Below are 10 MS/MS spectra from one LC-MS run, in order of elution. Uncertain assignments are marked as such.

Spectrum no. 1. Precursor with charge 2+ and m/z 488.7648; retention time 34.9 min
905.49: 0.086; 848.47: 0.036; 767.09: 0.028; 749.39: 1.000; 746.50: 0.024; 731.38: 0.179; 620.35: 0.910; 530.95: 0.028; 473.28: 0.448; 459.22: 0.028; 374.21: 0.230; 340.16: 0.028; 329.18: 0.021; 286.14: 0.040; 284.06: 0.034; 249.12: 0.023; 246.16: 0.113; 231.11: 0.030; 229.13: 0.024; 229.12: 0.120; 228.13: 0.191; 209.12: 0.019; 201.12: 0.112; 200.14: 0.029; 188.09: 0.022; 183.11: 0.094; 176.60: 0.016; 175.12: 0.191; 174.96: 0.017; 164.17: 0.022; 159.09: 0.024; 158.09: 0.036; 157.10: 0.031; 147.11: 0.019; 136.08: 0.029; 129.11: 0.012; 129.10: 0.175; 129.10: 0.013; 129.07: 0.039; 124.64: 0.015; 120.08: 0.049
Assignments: {"y(1) +R": 175.12, "y(2) +A": 246.16, "y(3) +Q": 374.21, "y(4) +V": 473.28, "y(5) +F": 620.35, "y(6) +E": 749.39, "y(7) +V": 848.47, "y(8) +G": 905.49, "b(2) +AG": 129.07, "b(3) +V": 228.13, "y(1)-NH3": 158.09, "y(2)-NH3": 229.13, "a(3)": 200.14, "int. GV-CO": 129.10, "int. GV": 157.10, "int. VE-CO": 201.12, "int. VE": 229.12, "int. GVE": 286.14, "imm F": 120.08}
Best match: AGVEFVQAR - near certain, 99%

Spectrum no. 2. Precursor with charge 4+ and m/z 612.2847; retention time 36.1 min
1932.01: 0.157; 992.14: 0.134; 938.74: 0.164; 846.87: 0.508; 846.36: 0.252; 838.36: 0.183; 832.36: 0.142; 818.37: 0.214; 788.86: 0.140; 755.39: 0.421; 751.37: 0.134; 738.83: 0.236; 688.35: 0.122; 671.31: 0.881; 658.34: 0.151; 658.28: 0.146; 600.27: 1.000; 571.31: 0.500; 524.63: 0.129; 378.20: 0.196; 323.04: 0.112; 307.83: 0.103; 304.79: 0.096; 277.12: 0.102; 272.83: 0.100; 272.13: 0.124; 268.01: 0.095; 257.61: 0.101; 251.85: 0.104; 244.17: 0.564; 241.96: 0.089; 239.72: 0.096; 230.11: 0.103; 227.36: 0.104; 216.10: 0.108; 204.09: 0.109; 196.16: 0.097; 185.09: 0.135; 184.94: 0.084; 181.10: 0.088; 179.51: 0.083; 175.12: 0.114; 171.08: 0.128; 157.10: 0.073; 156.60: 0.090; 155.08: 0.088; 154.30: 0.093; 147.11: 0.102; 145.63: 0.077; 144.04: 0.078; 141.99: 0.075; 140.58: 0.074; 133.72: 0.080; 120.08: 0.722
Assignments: {"y(1) +K": 147.11, "y(2) +P": 244.17, "y(5) +PTE": 571.31, "y(6) +S": 658.34, "y(7) +P": 755.39, "y(7) 2+": 378.20, "b(2) +DR": 272.13, "b(5) +VND": 600.27, "b(6) +A": 671.31, "b(7) +F": 818.37, "b(15) 2+": 846.36, "int. SP-CO": 157.10, "int. SP": 185.09, "int. FE": 277.12, "imm F": 120.08, "b(15) 2+ iso1": 846.87}
Best match: DRVNDAFEAGREDESPSPTEPK - very likely, 90%

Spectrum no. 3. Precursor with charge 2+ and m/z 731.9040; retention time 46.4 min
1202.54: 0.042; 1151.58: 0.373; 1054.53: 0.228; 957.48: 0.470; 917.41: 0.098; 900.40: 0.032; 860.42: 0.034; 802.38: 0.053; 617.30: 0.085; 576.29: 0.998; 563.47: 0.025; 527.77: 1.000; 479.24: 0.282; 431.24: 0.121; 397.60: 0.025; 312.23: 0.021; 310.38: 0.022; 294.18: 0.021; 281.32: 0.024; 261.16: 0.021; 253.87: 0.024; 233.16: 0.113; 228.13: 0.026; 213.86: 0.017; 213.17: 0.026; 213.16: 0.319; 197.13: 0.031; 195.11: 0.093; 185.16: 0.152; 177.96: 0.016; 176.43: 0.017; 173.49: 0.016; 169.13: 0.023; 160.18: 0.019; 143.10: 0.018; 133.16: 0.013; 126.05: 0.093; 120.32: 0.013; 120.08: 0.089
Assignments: {"y(4)": 431.24, "y(6) +AD": 617.30, "y(9) +GSV": 860.42, "y(10) +P": 957.48, "y(10) 2+": 479.24, "y(11) +P": 1054.53, "y(11) 2+": 527.77, "y(12) +P": 1151.58, "y(12) 2+": 576.29, "b(2) +VI": 213.16, "b(3) +V": 312.23, "a(2)": 185.16, "int. VP-CO": 169.13, "int. PP": 195.11, "int. VP": 197.13, "int. VPP": 294.18}
Best match: VIVPPPGSVADANAR - near certain, 99%

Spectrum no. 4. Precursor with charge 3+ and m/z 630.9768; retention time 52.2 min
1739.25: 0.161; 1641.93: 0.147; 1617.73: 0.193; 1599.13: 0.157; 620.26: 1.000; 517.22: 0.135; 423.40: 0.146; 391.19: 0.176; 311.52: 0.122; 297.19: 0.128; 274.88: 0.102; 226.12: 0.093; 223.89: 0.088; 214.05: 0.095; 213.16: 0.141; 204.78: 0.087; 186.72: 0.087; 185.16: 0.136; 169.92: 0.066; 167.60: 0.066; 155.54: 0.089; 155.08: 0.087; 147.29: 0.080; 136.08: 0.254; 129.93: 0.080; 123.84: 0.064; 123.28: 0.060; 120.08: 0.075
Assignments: {"y(3) +SER": 391.19, "y(6) +GGD": 620.26, "b(2) +VL": 213.16, "a(2)": 185.16, "int. PG": 155.08, "int. PGA": 226.12, "imm Y": 136.08}
Best match: VLEAGTPGAVYNVGGDSER - toss-up, 60%; or anything else - toss-up, 40%

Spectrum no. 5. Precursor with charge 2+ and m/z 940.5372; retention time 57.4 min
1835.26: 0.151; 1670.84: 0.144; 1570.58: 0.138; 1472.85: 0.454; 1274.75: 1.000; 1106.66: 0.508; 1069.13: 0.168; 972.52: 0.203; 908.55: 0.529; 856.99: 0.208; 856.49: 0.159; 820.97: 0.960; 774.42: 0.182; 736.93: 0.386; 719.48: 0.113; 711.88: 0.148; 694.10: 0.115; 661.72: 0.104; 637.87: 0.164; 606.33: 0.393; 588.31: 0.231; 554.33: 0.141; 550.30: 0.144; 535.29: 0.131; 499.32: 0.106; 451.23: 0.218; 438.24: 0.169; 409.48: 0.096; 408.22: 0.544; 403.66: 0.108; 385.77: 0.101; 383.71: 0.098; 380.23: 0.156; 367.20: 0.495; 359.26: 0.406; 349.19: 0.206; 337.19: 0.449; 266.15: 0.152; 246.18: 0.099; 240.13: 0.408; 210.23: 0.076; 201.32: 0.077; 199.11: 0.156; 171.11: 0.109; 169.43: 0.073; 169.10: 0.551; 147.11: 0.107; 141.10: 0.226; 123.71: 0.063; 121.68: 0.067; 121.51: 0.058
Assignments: {"y(1) +K": 147.11, "y(2) +V": 246.18, "y(3) +L": 359.26, "y(10)": 908.55, "y(12) +PT": 1106.66, "y(14) +PA": 1274.75, "y(14) 2+": 637.87, "y(16) +PT": 1472.85, "y(16) 2+": 736.93, "y(18) 2+ +PA": 820.97, "y(19) 2+ +A": 856.49, "b(2) +AP": 169.10, "b(3) +A": 240.13, "b(4) +P": 337.19, "b(5) +A": 408.22, "b(7) +PT": 606.33, "b(9) +PA": 774.42, "b(11) +PT": 972.52, "b(7)-H2O": 588.31, "a(2)": 141.10, "a(5)": 380.23, "int. AV": 171.11, "int. PT": 199.11, "int. PAP": 266.15, "int. PAPT": 367.20, "int. PGPAGA": 451.23, "int. PAPAPT": 535.29, "y(19) 2+ iso1": 856.99}
Best match: APAPAPTPAPTPGPAGAVLVK - near certain, 98%

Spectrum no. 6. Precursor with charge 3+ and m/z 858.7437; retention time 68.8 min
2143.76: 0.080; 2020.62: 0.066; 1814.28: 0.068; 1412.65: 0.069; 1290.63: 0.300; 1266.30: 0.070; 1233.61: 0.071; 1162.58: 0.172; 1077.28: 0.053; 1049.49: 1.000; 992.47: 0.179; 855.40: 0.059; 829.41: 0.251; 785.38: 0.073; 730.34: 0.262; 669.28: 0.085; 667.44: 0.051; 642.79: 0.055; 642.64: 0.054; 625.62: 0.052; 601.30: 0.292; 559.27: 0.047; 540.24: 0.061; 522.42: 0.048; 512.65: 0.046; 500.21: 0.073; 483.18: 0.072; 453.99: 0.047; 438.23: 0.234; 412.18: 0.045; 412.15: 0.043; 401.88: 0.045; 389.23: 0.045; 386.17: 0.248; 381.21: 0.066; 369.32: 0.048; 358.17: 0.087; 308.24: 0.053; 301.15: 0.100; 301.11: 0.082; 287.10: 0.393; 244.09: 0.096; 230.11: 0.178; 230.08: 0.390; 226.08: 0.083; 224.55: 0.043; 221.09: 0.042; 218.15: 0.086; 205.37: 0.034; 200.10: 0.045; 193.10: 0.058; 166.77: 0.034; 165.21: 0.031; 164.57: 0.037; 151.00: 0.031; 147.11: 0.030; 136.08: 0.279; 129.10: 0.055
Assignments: {"y(1) +K": 147.11, "y(2) +A": 218.15, "y(3) +Y": 381.21, "y(4) +G": 438.23, "y(5) +Y": 601.30, "y(5) 2+": 301.15, "y(6) +E": 730.34, "y(7) +V": 829.41, "y(8) +Y": 992.47, "y(9) +G": 1049.49, "y(10) +I": 1162.58, "y(11) +A": 1233.61, "y(12) +G": 1290.63, "b(2) +ND": 230.08, "b(3) +G": 287.10, "b(4) +V": 386.17, "b(8)": 785.38, "b(14)": 1412.65, "y(1)-H2O": 129.10, "b(6)-H2O": 540.24, "b(7)-NH3": 669.28, "a(4)": 358.17, "int. GY-CO": 193.10, "int. AQ": 200.10, "int. GY": 221.09, "int. NE-H2O": 226.08, "int. NE": 244.09, "int. NEG": 301.11, "int. QQNE": 500.21, "imm Y": 136.08}
Best match: NDGVTAQVQQNEGAIGYVEYGYAK - near certain, 99%

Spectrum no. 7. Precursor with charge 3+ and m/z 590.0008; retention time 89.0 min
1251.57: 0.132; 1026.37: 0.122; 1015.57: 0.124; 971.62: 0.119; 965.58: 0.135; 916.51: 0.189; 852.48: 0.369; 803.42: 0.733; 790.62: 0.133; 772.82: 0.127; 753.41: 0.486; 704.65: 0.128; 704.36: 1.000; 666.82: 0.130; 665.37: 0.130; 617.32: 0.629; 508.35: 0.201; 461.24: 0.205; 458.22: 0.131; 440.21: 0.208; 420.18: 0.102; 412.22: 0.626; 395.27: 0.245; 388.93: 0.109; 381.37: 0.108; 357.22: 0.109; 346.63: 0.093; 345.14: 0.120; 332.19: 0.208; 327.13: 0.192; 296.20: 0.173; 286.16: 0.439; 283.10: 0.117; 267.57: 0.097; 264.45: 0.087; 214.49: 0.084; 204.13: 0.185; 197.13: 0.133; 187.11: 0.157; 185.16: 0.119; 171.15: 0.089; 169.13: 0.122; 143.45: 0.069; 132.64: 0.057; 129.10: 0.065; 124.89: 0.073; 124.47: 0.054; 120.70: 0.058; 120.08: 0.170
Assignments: {"y(2) +GK": 204.13, "y(4) +GA": 332.19, "y(5) +E": 461.24, "y(7) +GV": 617.32, "y(8) +S": 704.36, "y(9) +V": 803.42, "y(10) +L": 916.51, "y(11) +V": 1015.57, "b(3) +ETN": 345.14, "b(4) +I": 458.22, "b(7) +PVV": 753.41, "b(8) +V": 852.48, "b(9) +L": 965.58, "y(1)-H2O": 129.10, "y(2)-NH3": 187.11, "b(3)-H2O": 327.13, "b(4)-H2O": 440.21, "int. PV-CO": 169.13, "int. PV": 197.13, "int. PVV": 296.20, "int. PVVV": 395.27, "int. PVVVL": 508.35}
Best match: ETNIPVVVLVSGVEGAGK - near certain, 99%

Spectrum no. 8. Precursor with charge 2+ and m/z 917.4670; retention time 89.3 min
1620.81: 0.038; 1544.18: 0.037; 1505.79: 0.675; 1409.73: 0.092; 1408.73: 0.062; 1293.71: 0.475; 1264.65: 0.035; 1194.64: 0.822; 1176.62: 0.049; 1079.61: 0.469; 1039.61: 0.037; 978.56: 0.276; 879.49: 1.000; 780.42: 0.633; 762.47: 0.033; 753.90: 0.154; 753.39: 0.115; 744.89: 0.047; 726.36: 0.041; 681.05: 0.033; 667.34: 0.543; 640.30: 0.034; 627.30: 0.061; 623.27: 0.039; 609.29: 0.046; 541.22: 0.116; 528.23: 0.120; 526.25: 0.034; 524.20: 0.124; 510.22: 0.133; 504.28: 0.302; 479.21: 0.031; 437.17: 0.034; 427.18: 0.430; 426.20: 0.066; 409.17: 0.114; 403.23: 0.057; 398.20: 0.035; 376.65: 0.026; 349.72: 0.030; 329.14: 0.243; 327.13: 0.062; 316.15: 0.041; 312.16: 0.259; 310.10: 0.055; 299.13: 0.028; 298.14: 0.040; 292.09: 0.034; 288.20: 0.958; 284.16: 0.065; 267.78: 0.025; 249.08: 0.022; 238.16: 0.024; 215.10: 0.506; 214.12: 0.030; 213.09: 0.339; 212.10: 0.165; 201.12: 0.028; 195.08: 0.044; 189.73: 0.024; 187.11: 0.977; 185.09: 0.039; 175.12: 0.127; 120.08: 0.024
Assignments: {"y(1) +R": 175.12, "y(2) +L": 288.20, "y(3) +D": 403.23, "y(4) +T": 504.28, "y(5) +Y": 667.34, "y(6) +L": 780.42, "y(7) +V": 879.49, "y(8) +V": 978.56, "y(9) +T": 1079.61, "y(10) +D": 1194.64, "y(11) +V": 1293.71, "y(12) +D": 1408.73, "y(13) +P": 1505.79, "y(13) 2+": 753.39, "b(2) +DV": 215.10, "b(3) +N": 329.14, "b(4) +P": 426.20, "b(5) +D": 541.22, "b(6) +V": 640.30, "y(10)-H2O": 1176.62, "b(4)-NH3": 409.17, "b(5)-NH3": 524.20, "b(6)-NH3": 623.27, "a(2)": 187.11, "a(4)": 398.20, "int. PD-CO": 185.09, "int. TV": 201.12, "int. NP": 212.10, "int. PD": 213.09, "int. VN": 214.12, "int. VDT-H2O": 298.14, "int. PDV": 312.16, "int. VDT": 316.15, "int. NPD": 327.13, "int. PDVD": 427.18, "int. PDVDT": 528.23, "int. PDVDTV": 627.30, "y(13) 2+ iso1": 753.90, "y(12) iso1": 1409.73}
Best match: DVNPDVDTVVLYTDLR - near certain, 99%

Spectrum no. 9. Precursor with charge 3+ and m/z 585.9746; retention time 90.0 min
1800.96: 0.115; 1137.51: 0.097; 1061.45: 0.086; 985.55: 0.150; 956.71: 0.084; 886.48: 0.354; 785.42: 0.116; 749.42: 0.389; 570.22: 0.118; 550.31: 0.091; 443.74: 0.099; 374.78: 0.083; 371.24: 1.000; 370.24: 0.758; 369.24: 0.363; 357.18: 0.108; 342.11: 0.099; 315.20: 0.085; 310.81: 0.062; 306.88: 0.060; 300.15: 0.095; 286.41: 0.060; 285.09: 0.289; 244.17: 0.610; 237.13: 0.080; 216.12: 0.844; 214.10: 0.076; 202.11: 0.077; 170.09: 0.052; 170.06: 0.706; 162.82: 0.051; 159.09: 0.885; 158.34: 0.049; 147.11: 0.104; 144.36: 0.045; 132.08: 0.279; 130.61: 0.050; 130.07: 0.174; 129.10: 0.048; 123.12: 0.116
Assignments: {"y(1) +K": 147.11, "y(2) +P": 244.17, "y(3) +A": 315.20, "y(7)": 749.42, "y(8) +H": 886.48, "y(8) 2+": 443.74, "y(9) +V": 985.55, "y(15) 2+": 785.42, "y(1)-H2O": 129.10, "int. LDA": 300.15, "int. GLDA": 357.18, "imm W": 159.09}
Best match: WDGLDAIVHSIAYAPK - very likely, 90%

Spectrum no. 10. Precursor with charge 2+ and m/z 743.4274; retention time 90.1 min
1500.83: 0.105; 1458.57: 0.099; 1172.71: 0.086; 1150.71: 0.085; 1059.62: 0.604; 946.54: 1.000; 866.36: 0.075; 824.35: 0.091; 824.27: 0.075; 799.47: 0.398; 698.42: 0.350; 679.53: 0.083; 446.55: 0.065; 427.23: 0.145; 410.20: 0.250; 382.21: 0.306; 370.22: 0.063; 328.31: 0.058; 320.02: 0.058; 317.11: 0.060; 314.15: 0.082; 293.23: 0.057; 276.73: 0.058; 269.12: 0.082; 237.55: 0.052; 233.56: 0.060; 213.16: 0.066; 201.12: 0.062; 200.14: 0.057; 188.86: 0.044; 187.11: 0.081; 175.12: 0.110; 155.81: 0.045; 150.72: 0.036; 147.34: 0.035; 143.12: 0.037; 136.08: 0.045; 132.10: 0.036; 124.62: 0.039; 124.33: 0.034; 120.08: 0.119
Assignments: {"y(1) +R": 175.12, "y(6)": 698.42, "y(7) +T": 799.47, "y(8) +F": 946.54, "y(9) +L": 1059.62, "y(10) +L": 1172.71, "b(4)": 314.15, "b(5) +L": 427.23, "b(5)-NH3": 410.20, "int. LV": 213.16, "imm F": 120.08}
Best match: AGANLLFTPVDLVR - very likely, 90%

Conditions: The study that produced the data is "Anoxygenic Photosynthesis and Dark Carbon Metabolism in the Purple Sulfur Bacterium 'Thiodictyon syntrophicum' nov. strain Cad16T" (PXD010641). Species: Candidatus Thiodictyon syntrophicum str. Cad16. Sample details: strain: Cad16T; genome: GCA_002813775.1; material: cells from in situ dialysis bag culture; medium: autotrophic Pfennig's medium II; setting: Lake Cadagno chemocline, in situ. The digest was prepared with trypsin. Fragment spectra were generated by HCD and measured on Q Exactive.